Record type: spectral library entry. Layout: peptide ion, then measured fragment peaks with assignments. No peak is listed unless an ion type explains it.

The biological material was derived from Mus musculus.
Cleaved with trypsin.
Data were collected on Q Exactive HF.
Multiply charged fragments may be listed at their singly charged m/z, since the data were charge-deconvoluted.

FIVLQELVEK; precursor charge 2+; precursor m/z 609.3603
147.113 : 9 <y1>; 233.165 : 87 <a2>; 261.160 : 47 <b2>;
276.155 : 5 <y2>; 341.218 : 9 <internal VLQ>; 342.202 : 22 <internal ELV>;
360.228 : 15 <b3>; 617.351 : 6 <y5>; 728.383 : 10 <y6-17>;
745.410 : 17 <y6>; 858.491 : 54 <y7>; 957.561 : 100 <y8>
Confidence in the match: 99%